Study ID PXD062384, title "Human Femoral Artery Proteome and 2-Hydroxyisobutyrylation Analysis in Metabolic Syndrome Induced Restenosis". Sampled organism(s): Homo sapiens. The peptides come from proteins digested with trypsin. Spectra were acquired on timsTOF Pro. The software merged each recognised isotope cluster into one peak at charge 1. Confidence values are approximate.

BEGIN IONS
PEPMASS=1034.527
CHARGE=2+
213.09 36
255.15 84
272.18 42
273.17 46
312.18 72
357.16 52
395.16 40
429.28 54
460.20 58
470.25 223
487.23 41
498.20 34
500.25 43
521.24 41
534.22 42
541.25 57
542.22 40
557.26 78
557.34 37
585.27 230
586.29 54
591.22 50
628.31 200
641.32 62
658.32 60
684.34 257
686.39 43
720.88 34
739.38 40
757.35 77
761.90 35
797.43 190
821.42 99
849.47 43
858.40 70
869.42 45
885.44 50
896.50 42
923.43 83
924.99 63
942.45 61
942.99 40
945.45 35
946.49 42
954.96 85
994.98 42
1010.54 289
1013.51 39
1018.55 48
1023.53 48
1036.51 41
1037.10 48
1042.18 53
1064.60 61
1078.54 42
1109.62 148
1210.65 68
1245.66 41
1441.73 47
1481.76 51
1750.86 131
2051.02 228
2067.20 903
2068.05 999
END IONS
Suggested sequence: WIQEAETTVNVLVDASHR (0.99)
PTMs: none
Molecular formula: C90H142N26O30
Theoretical neutral mass: 2067.0385 Da
Intensity explained: 48%
Bonds covered: 12 of 17
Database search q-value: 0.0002
From protein: Utrophin (UTRN, P46939)
Protein positions: 2458-2475
Species: Homo sapiens
Order not shown by the fragments: W1-E4, A15-S16, H17-R18
Fragment annotation: y2 312.18, y4 470.25, y5 585.27, y6 684.34, y7 797.43, y8 896.50, y9 1010.54, y10 1109.62, y11 1210.65, y13^2 720.88, b4 557.26, b5 628.31, b6 757.35, b7 858.40, y16-18 1750.86, a2 272.18, p 2068.05